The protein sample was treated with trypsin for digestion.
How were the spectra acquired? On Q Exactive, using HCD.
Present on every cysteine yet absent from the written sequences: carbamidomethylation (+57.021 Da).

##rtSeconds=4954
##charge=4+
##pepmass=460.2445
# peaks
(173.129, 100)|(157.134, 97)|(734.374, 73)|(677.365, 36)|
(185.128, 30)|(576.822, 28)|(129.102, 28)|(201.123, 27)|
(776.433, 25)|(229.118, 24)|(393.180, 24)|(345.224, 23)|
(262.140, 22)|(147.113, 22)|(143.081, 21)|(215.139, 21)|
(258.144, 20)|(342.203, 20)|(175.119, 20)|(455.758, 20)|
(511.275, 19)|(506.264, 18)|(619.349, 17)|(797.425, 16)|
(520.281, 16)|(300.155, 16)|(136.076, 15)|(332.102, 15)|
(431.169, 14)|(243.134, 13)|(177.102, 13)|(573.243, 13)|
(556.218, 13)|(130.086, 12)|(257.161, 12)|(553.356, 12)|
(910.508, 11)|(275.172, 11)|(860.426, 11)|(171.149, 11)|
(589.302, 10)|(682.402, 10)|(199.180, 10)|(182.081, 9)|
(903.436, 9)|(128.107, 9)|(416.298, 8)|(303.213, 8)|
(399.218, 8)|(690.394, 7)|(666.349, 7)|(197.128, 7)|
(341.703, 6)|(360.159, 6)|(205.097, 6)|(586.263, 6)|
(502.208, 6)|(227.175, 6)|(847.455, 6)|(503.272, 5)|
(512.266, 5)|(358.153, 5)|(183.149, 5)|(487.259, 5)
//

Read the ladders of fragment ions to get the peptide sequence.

At charge 4+, a precursor m/z of 460.2445 gives a neutral mass of 1836.949 Da.

y series from the C-terminal end, starting value H2O + H+ (19.018):
y1 175.119: +156.101 = R
y2 303.213: +128.094 = K
y3 416.298: +113.085 = L/I
y4 553.356: +137.058 = H
y5 682.402: +129.046 = E
y6 797.425: +115.023 = D
y7 910.508: +113.083 = L/I
Remaining mass between the last y ion and MH+: 927.45 = residues not identified by this step

b fragments, read from the N-terminus, starting with one proton (1.007):
b? 332.102: +331.095 = residues not identified by this step
b? 431.169: +99.067 = V
b? 502.208: +71.039 = A
b? 573.243: +71.035 = A

b 573.243 plus y 910.508 differs from the neutral mass plus two protons by 355.21 = residues not identified by this step

What the steps support is (331.095 Da)VAA(355.21 Da)LDEHLKR; they leave the rest open. Read L as L or I.

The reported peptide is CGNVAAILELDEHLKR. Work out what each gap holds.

331.095: C[+57.0215]GN, 331.095 by calculation
355.21: ILE, 355.211 by calculation
Its calculated mass is 1836.952 Da, and the precursor gives 1836.949.

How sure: 99%
Matched peaks: 175.119: y1, 303.213: y2, 332.102: b3, 341.703: y5^2, 399.218: y6^2, 416.298: y3, 431.169: b4, 455.758: y7^2, 502.208: b5, 511.275: y8-18^2, 520.281: y8^2, 553.356: y4, 556.218: b6-17, 573.243: b6, 576.822: y9^2, 682.402: y5, 797.425: y6, 910.508: y7